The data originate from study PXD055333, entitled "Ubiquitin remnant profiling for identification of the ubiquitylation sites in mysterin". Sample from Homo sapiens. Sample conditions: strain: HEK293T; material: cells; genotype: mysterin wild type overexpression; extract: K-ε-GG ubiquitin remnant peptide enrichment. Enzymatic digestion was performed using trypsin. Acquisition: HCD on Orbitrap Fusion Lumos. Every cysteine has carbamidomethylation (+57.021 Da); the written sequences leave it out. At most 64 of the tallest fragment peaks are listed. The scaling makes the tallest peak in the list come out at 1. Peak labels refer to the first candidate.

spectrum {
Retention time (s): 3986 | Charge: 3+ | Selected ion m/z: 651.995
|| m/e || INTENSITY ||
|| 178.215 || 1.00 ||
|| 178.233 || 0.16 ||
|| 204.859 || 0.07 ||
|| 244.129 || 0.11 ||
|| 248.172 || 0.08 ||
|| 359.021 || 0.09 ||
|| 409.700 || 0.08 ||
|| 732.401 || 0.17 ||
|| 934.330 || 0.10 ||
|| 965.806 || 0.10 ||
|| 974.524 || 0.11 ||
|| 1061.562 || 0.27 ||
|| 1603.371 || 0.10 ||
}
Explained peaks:
mz,ion
732.401,y5+
974.524,y7+ +EI
1061.562,y8+ +S
Assignment: ATNVVMNYSEIESK(gg)VR
Probability: 0.60
Not ruled out: anything else (confidence 0.40)
Observed mass: 1952.963 Da